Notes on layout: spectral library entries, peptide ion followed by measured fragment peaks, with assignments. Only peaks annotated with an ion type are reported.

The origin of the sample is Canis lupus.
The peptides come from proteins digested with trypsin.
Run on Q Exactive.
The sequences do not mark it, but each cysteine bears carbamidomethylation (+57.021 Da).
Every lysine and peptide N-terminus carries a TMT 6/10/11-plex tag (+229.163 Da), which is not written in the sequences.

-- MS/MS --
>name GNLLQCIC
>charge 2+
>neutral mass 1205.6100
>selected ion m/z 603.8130
101.071 = 149 <imm. Q>
133.043 = 242 <imm. C(cam)>
179.048 = 283 <y1>
230.170 = 999 <intact tag>
274.121 = 46 <y2-H2O>
287.192 = 35 <b1>
292.132 = 62 <y2>
401.235 = 105 <b2>
486.322 = 78 <a3>
514.318 = 254 <b3>
599.405 = 31 <a4>
627.403 = 209 <b4>
755.462 = 134 <b5>
887.501 = 64 <a6>
915.489 = 52 <b6>
Assignment confidence: 0.99

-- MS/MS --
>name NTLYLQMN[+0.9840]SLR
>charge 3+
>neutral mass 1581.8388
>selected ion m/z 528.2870
101.071 = 118 <imm. Q>
104.053 = 67 <imm. M>
112.087 = 109 <imm. R-NH3>
136.076 = 999 <imm. Y>
158.093 = 85 <y1-NH3>
173.128 = 50 <int. SL-CO>
175.119 = 311 <y1>
183.112 = 35 <int. SL-H2O>
201.124 = 44 <int. SL>
230.171 = 384 <intact tag>
242.150 = 58 <int. LQ>
271.177 = 43 <y2-NH3>
344.214 = 130 <b1>
366.179 = 42 <y6-H2O 2+>
375.235 = 301 <y3>
417.264 = 94 <a2>
427.250 = 47 <b2-H2O>
445.261 = 468 <b2>
490.262 = 178 <y4>
530.351 = 96 <a3>
540.334 = 39 <b3-H2O>
558.345 = 558 <b3>
621.302 = 245 <y5>
693.415 = 85 <a4>
721.409 = 365 <b4>
732.335 = 117 <y6-NH3>
749.362 = 199 <y6>
834.490 = 51 <b5>
862.447 = 80 <y7>
Assignment confidence: 0.99

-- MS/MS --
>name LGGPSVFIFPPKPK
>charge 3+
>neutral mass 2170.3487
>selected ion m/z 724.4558
120.081 = 999 <imm. F>
167.081 = 47 <int. PS-H2O>
185.092 = 40 <int. PS>
230.170 = 476 <intact tag>
233.165 = 72 <int. FI-CO>
261.159 = 53 <int. FI>
343.254 = 58 <b1>
376.275 = 218 <y1>
400.274 = 35 <b2>
455.317 = 43 <y2-H2O>
457.295 = 43 <b3>
464.323 = 89 <y4 2+>
473.328 = 414 <y2>
512.849 = 524 <y5 2+>
552.370 = 62 <int. PPK>
586.385 = 97 <y6 2+>
623.371 = 51 <b5-H2O>
641.381 = 85 <b5>
712.456 = 60 <a6>
740.450 = 249 <b6>
830.587 = 39 <y3>
887.519 = 246 <b7>
927.639 = 132 <y4>
1000.604 = 123 <b8>
1024.692 = 264 <y5>
1147.669 = 92 <b9>
1171.764 = 47 <y6>
Assignment confidence: 0.99